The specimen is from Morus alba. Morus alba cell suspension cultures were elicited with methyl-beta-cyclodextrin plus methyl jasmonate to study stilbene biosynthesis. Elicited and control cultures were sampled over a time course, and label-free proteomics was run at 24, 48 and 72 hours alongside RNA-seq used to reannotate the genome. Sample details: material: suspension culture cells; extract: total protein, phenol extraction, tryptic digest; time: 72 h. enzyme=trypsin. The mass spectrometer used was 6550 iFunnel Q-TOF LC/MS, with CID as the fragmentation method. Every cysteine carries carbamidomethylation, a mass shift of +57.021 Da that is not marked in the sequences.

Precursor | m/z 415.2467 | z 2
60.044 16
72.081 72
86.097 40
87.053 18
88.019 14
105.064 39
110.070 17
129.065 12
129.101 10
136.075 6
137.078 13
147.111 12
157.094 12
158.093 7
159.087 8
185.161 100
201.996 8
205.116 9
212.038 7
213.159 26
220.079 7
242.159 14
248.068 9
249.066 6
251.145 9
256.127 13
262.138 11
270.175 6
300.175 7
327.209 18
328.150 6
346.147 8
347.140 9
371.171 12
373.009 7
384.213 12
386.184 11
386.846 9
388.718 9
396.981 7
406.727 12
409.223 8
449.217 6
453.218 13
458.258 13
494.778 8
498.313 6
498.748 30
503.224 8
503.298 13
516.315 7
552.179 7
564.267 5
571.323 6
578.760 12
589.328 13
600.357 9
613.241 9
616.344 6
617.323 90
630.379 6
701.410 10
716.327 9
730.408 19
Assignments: y1 (147.11) | y2 (262.14) | y5 (617.32) | y6 (730.41) | b2 (213.16) | y1-H2O (129.10) | a2 (185.16) | parent-NH3^2 (406.73) | imm. V (72.08) | imm. L/I (86.10)
Peptide candidates: {"VLNLQDK": "probable, 90%"}
Calculated monoisotopic mass: 828.4705 Da
Bonds covered: 4 of 6
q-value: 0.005
From protein: Heat shock 70 kDa protein 17 (L484_017703, W9SM97)
Residues: 801-807
Residues whose order the peaks leave open: N3-Q5